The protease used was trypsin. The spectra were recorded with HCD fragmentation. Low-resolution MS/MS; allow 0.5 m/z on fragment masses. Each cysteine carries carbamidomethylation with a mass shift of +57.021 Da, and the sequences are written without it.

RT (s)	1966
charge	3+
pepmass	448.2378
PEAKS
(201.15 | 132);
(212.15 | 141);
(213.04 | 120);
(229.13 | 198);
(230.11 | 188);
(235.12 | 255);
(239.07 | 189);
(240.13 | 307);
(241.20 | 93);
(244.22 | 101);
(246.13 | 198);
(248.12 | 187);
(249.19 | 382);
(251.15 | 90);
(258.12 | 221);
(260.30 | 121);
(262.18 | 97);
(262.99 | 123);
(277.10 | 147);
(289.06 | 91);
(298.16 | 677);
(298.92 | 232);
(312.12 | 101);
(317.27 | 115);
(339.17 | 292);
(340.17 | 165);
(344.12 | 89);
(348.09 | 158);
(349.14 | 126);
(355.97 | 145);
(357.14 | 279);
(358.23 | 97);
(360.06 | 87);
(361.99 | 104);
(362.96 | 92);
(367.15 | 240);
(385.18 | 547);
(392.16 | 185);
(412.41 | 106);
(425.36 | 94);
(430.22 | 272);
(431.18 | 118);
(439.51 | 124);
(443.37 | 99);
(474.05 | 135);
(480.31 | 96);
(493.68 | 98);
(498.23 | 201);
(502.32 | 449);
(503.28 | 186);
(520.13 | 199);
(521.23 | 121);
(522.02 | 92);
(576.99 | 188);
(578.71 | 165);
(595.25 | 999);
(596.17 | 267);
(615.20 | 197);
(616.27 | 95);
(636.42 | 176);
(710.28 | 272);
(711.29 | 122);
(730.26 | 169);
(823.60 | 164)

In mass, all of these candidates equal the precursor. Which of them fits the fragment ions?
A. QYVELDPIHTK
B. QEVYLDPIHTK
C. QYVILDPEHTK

B: QEVYLDPIHTK. Series b and y, matched ions: 11 for A, 14 for B and 3 for C.

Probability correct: 0.99
Assignments: 240.13 b2-H2O; 248.12 y2; 258.12 b2; 298.16 y5^2; 317.27 b5^2; 357.14 b3; 358.23 b3+i; 367.15 y3-H2O; 385.18 y3; 412.41 y7^2; 493.68 y8^2; 498.23 y4; 520.13 b4; 595.25 y5; 596.17 y5+i; 710.28 y6; 711.29 y6+i